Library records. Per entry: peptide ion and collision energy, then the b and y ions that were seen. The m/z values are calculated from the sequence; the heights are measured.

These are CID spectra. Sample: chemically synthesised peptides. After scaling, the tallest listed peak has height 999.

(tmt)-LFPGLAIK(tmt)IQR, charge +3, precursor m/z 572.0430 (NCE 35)
175.1190,80 "y1";
303.1775,30 "y2";
343.2543,280 "b1";
387.2634,50 "y4++";
416.2616,50 "y3";
443.8054,50 "y5++";
479.3240,70 "y6++";
490.3227,360 "b2";
535.8660,30 "y7++";
564.3767,30 "y8++";
612.9031,999 "y9++";
644.3969,280 "b4";
649.9337,709 "b8++";
686.4373,829 "y10++";
706.4757,370 "b9++";
757.4810,190 "b5";
770.5050,849 "b10++";
773.5195,80 "y4";
828.5181,160 "b6";
886.6036,60 "y5";
941.6022,40 "b7";
957.6407,50 "y6";
1070.7247,40 "y7";
1127.7462,20 "y8";
1224.7990,70 "y9"

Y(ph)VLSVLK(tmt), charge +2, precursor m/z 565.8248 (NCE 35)
338.2338,20 "y4++";
343.1053,150 "b2";
376.2757,360 "y1";
394.7758,30 "y5++";
444.3100,10 "y6++";
456.1894,180 "b3";
489.3598,999 "y2";
543.2214,180 "b4";
588.4282,130 "y3";
642.2899,370 "b5";
675.4603,230 "y4";
755.3739,210 "b6";
788.5443,190 "y5"

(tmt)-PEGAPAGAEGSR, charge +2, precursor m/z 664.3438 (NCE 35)
319.1725,500 "y3";
327.2230,40 "b1";
448.2150,40 "y4";
456.2656,729 "b2";
501.2360,20 "y11++";
513.2870,290 "b3";
519.2521,50 "y5";
576.2736,170 "y6";
584.3242,979 "b4";
647.3107,190 "y7";
681.3769,80 "b5";
744.3635,869 "y8";
752.4140,250 "b6";
809.4355,210 "b7";
815.4006,180 "y9";
872.4221,999 "y10";
880.4726,390 "b8";
1001.4647,170 "y11";
1009.5152,759 "b9";
1066.5366,80 "b10";
1153.5687,290 "b11"

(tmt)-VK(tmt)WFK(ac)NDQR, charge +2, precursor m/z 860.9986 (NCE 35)
303.1775,380 "y2";
329.2386,30 "b1";
418.2045,10 "y3";
510.3258,20 "b4++";
532.2474,20 "y4";
595.3785,10 "b5++";
652.4000,40 "b6++";
686.4965,120 "b2";
696.8829,90 "y8++";
702.3529,60 "y5";
709.9135,280 "b7++";
773.9427,150 "b8++";
849.4213,50 "y6";
872.5758,50 "b3";
1019.6442,80 "b4";
1035.5006,90 "y7";
1189.7498,60 "b5";
1303.7927,70 "b6";
1392.7585,70 "y8";
1418.8197,999 "b7";
1546.8782,70 "b8"

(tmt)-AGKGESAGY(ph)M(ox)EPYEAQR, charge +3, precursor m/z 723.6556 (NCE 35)
301.2073,20 "b1";
303.1775,60 "y2";
333.6639,10 "y5++";
358.2288,10 "b2";
374.2146,200 "y3";
380.2136,10 "b6++";
382.1903,30 "y6++";
415.7321,60 "b7++";
444.2429,40 "b8++";
486.3238,110 "b3";
503.2572,150 "y4";
520.2293,70 "y8++";
543.3452,70 "b4";
565.7577,100 "b9++";
639.2754,220 "b10++";
641.7441,80 "y9++";
666.3206,160 "y5";
670.2549,250 "y10++";
672.3878,300 "b5";
703.7967,739 "b11++";
705.7734,200 "y11++";
749.2894,120 "y12++";
752.3231,70 "b12++";
759.4199,150 "b6";
763.3734,999 "y6";
813.8107,20 "y13++";
830.4570,280 "b7";
833.8547,130 "b13++";
842.3215,30 "y14++";
887.4784,60 "b8";
892.4159,260 "y7";
898.3760,200 "b14++";
906.3690,10 "y15++";
933.8946,140 "b15++";
934.8797,20 "y16++";
997.9239,200 "b16++";
1039.4513,190 "y8";
1130.5081,60 "b9";
1277.5435,10 "b10";
1282.4810,50 "y9";
1339.5024,80 "y10";
1406.5861,30 "b11"

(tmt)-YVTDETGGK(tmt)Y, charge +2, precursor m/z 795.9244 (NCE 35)
393.2336,330 "b1";
492.3019,260 "b2";
539.3391,60 "y2";
593.3496,120 "b3";
596.3605,80 "y3";
653.3820,210 "y4";
705.3875,460 "b9++";
708.3766,999 "b4";
754.4297,350 "y5";
837.4192,240 "b5";
883.4723,769 "y6";
938.4669,110 "b6";
995.4883,50 "b7";
998.4992,210 "y7";
1052.5098,40 "b8";
1099.5469,490 "y8";
1198.6154,350 "y9"

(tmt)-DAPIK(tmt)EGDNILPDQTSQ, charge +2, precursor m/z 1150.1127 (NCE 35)
345.1971,90 "b1";
416.2343,40 "b2";
463.2147,20 "y4";
513.2870,20 "b3";
626.3711,40 "b4";
642.8636,420 "b8++";
675.2944,529 "y6";
699.8851,160 "b9++";
756.4271,180 "b10++";
788.3785,190 "y7";
812.9692,440 "b11++";
861.4955,30 "b12++";
901.4625,20 "y8";
919.0090,679 "b13++";
942.4992,30 "y15++";
978.0178,50 "y16++";
983.0383,60 "b14++";
983.6290,220 "b5";
1015.5055,190 "y9";
1033.5621,120 "b15++";
1077.0781,70 "b16++";
1112.6716,160 "b6";
1130.5323,140 "y10";
1169.6930,60 "b7";
1187.5538,70 "y11";
1284.7200,999 "b8";
1398.7629,90 "b9";
1511.8469,170 "b10";
1624.9310,490 "b11";
1673.8544,20 "y13";
1837.0107,20 "b13";
1883.9912,20 "y15";
1955.0283,70 "y16"

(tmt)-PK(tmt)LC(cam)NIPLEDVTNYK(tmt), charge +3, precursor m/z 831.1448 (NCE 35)
342.7441,41 "b2++";
376.2757,288 "y1";
377.7185,41 "y4++";
399.2861,21 "b3++";
479.3014,93 "b4++";
484.7661,21 "y6++";
536.3229,876 "b5++";
539.3391,185 "y2";
549.2875,10 "y7++";
592.8649,999 "b6++";
641.3913,82 "b7++";
653.3820,288 "y3";
654.3558,319 "y9++";
684.4809,93 "b2";
697.9333,319 "b8++";
710.8979,51 "y10++";
754.4297,618 "y4";
762.4547,227 "b9++";
767.9194,185 "y11++";
797.5649,165 "b3";
819.9681,598 "b10++";
847.9347,31 "y12++";
853.4981,258 "y5";
869.5023,494 "b11++";
920.0261,185 "b12++";
957.5956,62 "b4";
968.5250,288 "y6";
977.0476,144 "b13++";
1058.5792,258 "b14++";
1071.6385,93 "b5";
1083.1057,21 "y14++";
1097.5676,113 "y7";
1184.7225,319 "b6";
1210.6517,62 "y8";
1307.7045,628 "y9";
1420.7885,21 "y10";
1534.8314,21 "y11"

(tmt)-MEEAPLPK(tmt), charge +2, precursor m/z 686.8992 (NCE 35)
361.2107,90 "b1";
376.2757,50 "y1";
473.3285,999 "y2";
490.2533,190 "b2";
586.4125,40 "y3";
619.2959,549 "b3";
690.3330,60 "b4";
754.5024,180 "y5";
787.3857,80 "b5";
883.5450,90 "y6";
900.4698,300 "b6";
1012.5876,70 "y7"

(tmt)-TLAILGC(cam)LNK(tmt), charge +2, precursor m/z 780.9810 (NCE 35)
331.2179,140 "b1";
376.2757,240 "y1";
444.3019,240 "b2";
490.3187,150 "y2";
515.3391,679 "b3";
523.8151,20 "y7++";
559.3337,20 "y8++";
603.4027,160 "y3";
615.8757,130 "y9++";
628.4232,749 "b4";
741.5072,589 "b5";
763.4333,300 "y4";
798.5287,140 "b6";
820.4548,999 "y5";
933.5389,879 "y6";
958.5593,140 "b7";
1046.6229,400 "y7";
1071.6433,80 "b8";
1117.6600,350 "y8";
1185.6863,140 "b9";
1230.7441,200 "y9"

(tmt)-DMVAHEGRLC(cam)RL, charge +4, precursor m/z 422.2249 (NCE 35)
288.2030,18 "y2";
345.1971,285 "b1";
347.5188,660 "y8+++";
359.2130,36 "y5++";
371.1978,250 "y9+++";
375.8606,54 "b8+++";
387.7238,392 "y6++";
392.2047,125 "b5++";
404.2206,71 "y10+++";
413.5553,196 "b9+++";
448.2337,268 "y3";
452.2451,339 "y7++";
456.7260,54 "b6++";
466.8988,36 "b10+++";
476.2376,375 "b2";
485.2367,18 "b7++";
518.9326,54 "b11+++";
520.7745,999 "y8++";
556.2931,856 "y9++";
561.3177,36 "y4";
575.3060,321 "b3";
605.8273,107 "y10++";
646.3431,285 "b4"

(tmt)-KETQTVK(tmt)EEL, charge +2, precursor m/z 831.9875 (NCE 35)
474.2842,10 "y6++";
487.3078,180 "b2";
588.3555,40 "b3";
588.8373,30 "y8++";
637.3976,340 "b7++";
701.9189,470 "b8++";
716.4140,60 "b4";
747.4450,210 "y4";
766.4402,999 "b9++";
817.4617,80 "b5";
846.5134,50 "y5";
916.5301,100 "b6";
947.5611,80 "y6";
1075.6196,30 "y7";
1176.6674,170 "y8";
1305.7100,10 "y9"